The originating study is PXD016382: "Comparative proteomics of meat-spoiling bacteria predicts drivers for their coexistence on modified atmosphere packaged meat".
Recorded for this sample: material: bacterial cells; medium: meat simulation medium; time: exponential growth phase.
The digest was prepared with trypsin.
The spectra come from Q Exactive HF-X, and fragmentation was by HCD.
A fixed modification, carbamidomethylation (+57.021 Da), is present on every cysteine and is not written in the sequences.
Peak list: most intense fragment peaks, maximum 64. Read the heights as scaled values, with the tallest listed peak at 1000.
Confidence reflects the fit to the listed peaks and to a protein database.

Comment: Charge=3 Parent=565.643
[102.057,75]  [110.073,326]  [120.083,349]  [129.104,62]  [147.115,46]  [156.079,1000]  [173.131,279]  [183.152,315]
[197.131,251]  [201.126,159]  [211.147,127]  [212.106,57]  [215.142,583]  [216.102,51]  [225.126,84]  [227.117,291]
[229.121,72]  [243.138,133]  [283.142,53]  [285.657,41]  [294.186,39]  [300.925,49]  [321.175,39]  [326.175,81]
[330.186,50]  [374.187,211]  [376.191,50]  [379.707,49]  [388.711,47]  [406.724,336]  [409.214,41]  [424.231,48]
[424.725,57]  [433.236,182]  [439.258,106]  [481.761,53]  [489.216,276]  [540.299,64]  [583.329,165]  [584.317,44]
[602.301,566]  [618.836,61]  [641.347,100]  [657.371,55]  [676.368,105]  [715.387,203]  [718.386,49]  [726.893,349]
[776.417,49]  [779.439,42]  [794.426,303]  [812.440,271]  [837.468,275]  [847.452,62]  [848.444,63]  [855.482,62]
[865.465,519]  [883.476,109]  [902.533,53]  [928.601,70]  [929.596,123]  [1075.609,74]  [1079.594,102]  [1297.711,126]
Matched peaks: 156.079 is y1 +H | 227.117 is y2 +A | 374.187 is y3 +F | 489.216 is y4 +D | 602.301 is y5 +L | 715.387 is y6 +I | 676.368 is y12++ | 726.893 is y13++ +T | 243.138 is b2 +EL | 812.440 is b7 | 406.724 is b7++ | 883.476 is b8 +A | 718.386 is y13-NH3++ | 225.126 is b2-H2O | 326.175 is b3-H2O | 583.329 is b5-H2O | 584.317 is b5-NH3 | 794.426 is b7-H2O | 865.465 is b8-H2O | 433.236 is b8-H2O++ | 481.761 is b9-H2O++ | 1075.609 is b10-H2O | 102.057 is a1 | 215.142 is a2 | 855.482 is a8 | 183.152 is PI-CO internal | 201.126 is LD-CO internal | 211.147 is PI internal | 212.106 is PN internal | 229.121 is LD internal | 283.142 is PNA internal | 376.191 is LDF internal | 439.258 is PILD internal | 657.371 is PILDFA internal | 110.073 is H immonium | 120.083 is F immonium
Sequence: ELTTRPNAPILDFAH
Confidence: firm
Other possibilities: nothing close
Chemical formula: C76H119N21O23
Monoisotopic mass: 1693.8788 Da
Matched intensity: 77%
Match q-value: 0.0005
From protein: Pyruvate formate-lyase-activating enzyme (pflA, A0A1D2L398)
Position in protein: 147-161
Protein's organism: Brochothrix thermosphacta
Precursor neutral mass: 1693.907 Da
Order not shown by the fragments: E1-L2, T4-N7